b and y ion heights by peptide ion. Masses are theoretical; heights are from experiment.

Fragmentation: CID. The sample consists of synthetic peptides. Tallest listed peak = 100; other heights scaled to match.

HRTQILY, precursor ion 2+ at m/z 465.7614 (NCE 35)
182.081 13 y1
262.140 2 b4(2+)
294.167 4 b2
295.165 11 y2
318.682 38 b5(2+)
375.224 100 b6(2+)
408.249 1 y3
523.274 4 b4
636.358 28 b5
637.356 9 y5
749.442 13 b6
793.457 1 y6

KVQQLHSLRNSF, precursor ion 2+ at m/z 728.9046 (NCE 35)
228.171 2 b2
356.229 5 b3
367.161 1 y3
430.722 3 y7(2+)
467.777 5 b8(2+)
484.288 3 b4
487.264 1 y8(2+)
523.262 27 y4
545.828 14 b9(2+)
551.294 2 y9(2+)
597.372 27 b5
602.849 21 b10(2+)
615.323 19 y10(2+)
636.346 20 y5
646.365 23 b11(2+)
664.857 48 y11(2+)
723.378 27 y6
734.431 13 b6
821.463 7 b7
860.437 100 y7
934.547 13 b8
973.521 39 y8
1090.648 4 b9
1101.580 25 y9
1229.639 15 y10
1328.707 6 y11

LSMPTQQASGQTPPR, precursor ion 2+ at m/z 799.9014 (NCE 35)
369.224 30 y3
470.272 12 y4
471.244 2 y9(2+)
598.331 2 y5
634.323 100 y12(2+)
655.352 11 y6
658.323 3 b6
699.843 44 y13(2+)
742.384 15 y7
743.359 5 y14(2+)
786.381 3 b7
813.421 16 y8
857.419 3 b8
941.480 13 y9
944.451 2 b9
1069.538 4 y10
1129.531 6 b11
1170.586 2 y11
1230.578 20 b12
1267.639 11 y12